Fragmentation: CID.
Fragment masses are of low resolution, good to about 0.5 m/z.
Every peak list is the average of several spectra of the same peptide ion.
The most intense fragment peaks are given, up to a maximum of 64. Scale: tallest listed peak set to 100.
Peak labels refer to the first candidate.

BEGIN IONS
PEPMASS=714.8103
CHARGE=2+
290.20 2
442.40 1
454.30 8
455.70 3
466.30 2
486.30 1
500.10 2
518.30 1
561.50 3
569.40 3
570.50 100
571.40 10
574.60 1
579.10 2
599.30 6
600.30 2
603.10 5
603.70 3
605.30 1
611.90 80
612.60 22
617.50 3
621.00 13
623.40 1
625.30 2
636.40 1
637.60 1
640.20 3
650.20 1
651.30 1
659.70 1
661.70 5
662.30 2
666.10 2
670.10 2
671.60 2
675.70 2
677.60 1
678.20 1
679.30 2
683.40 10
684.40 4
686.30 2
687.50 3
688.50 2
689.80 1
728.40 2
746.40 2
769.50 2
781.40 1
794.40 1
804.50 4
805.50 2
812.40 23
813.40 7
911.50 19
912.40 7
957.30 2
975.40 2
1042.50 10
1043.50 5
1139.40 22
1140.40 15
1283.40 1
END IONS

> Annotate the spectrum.
570.50 → y10²⁺
611.90 → y11-H2O²⁺
812.40 → y7
1139.40 → y10
911.50 → y8
1140.40 → y10+i
621.00 → y11²⁺
683.40 → y6
1042.50 → y9
454.30 → y4
912.40 → y8+i
813.40 → y7+i
599.30 → b6-H2O
1043.50 → y9+i
684.40 → y6+i
569.40 → y5
617.50 → b6
561.50 → y10-H2O²⁺
746.40 → b7
290.20 → b3
600.30 → b6-H2O+i

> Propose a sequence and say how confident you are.
* MGTPMVENDSGYK, 99%

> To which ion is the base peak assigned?
The annotation at m/z 570.50 is y10²⁺, which stands for the last 10 residues (PMVENDSGYK), charge 2+.

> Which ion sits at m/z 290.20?
Peak m/z 290.20 -> b3: the first 3 residues (MGT), charge 1+.